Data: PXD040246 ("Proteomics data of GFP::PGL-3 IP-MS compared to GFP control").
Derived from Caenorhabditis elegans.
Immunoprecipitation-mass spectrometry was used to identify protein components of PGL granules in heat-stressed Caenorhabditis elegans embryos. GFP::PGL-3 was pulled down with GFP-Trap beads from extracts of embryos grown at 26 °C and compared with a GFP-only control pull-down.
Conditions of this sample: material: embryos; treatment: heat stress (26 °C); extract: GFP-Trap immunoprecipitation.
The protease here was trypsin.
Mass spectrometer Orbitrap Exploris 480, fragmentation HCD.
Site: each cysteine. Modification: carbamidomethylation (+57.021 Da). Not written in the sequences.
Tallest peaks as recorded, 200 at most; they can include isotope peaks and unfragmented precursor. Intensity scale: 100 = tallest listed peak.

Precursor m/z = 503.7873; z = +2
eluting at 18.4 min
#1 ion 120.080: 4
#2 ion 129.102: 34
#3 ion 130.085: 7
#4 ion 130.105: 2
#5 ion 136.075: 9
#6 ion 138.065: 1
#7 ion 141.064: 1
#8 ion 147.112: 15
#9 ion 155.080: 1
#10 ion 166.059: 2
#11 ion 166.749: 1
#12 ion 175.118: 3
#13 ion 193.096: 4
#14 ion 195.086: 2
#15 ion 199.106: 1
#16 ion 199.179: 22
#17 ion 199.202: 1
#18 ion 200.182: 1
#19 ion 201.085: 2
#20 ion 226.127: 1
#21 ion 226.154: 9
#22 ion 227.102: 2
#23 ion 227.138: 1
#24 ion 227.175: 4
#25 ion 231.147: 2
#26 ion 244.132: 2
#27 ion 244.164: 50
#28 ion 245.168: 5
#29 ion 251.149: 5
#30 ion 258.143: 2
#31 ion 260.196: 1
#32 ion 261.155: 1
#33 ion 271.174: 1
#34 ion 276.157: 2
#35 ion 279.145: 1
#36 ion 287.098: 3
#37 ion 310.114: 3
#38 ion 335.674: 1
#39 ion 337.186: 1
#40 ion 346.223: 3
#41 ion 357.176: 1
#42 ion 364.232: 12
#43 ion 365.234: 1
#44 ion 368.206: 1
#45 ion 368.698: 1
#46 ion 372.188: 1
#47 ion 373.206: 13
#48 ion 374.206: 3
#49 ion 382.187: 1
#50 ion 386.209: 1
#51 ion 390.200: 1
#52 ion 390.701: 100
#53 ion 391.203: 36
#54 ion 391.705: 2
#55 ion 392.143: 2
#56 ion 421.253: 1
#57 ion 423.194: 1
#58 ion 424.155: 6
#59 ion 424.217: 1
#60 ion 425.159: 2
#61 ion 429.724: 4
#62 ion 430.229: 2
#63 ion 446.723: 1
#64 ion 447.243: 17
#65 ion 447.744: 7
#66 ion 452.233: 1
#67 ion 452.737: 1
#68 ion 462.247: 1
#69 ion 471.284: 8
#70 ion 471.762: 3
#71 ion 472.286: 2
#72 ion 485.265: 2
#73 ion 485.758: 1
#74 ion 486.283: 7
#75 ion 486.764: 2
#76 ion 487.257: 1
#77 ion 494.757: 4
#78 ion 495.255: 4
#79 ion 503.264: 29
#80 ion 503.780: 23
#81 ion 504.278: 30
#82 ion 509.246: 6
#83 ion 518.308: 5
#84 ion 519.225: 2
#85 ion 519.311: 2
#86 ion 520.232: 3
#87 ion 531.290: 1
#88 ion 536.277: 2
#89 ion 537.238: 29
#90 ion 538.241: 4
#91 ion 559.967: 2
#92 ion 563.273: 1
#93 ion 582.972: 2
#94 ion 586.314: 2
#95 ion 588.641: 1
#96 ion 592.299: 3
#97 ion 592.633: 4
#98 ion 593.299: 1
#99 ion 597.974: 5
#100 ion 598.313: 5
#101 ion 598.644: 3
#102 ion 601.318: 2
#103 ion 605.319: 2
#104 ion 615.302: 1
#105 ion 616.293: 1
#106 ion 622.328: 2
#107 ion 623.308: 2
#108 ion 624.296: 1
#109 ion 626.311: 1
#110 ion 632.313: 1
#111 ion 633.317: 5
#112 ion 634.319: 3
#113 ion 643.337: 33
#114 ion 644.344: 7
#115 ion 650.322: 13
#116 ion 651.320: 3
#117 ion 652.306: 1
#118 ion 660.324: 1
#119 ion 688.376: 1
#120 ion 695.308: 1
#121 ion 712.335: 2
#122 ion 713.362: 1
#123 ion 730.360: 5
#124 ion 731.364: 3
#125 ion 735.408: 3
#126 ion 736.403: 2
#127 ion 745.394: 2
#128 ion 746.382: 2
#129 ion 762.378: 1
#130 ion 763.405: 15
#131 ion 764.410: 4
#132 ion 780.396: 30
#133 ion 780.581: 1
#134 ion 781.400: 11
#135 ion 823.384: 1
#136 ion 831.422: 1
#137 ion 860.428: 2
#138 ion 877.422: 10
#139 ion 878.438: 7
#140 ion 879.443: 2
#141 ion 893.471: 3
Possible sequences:
- LLHGDNLPK, probability 99%
Formula: C45H75N13O13; Theoretical neutral mass: 1005.5607 Da; Cleavages seen: 8 of 8; Protein match: ABC transporter domain-containing protein (abcf-3, Q20306); Residues: 73-81; Order not fixed by the main ion series: none
Fragment ions: 147.112 y1, 244.164 y2, 471.284 y4, 586.314 y5, 643.337 y6, 780.396 y7, 390.701 y7++, 893.471 y8, 447.243 y8++, 227.175 b2, 364.232 b3, 421.253 b4, 536.277 b5, 650.322 b6, 763.405 b7, 129.102 y1-H2O, 130.085 y1-NH3, 226.154 y2-H2O, 227.138 y2-NH3, 626.311 y6-NH3, 762.378 y7-H2O, 382.187 y7-NH3++, 346.223 b3-H2O, 632.313 b6-H2O, 745.394 b7-H2O, 746.382 b7-NH3, 199.179 a2, 622.328 a6, 735.408 a7, 195.086 int HG, 251.149 int LH, 287.098 int GDN, 310.114 int HGD, 423.194 int LHGD, 424.155 int HGDN, 130.105 y1-H2O iso1, 200.182 a2 iso1, 245.168 y2 iso1, 365.234 b3 iso1, 391.203 y7++ iso1, 391.705 y7++ iso2, 425.159 int HGDN iso1, 447.744 y8++ iso1, 472.286 y4 iso1, 644.344 y6 iso1, 651.320 b6 iso1, 764.410 b7 iso1, 781.400 y7 iso1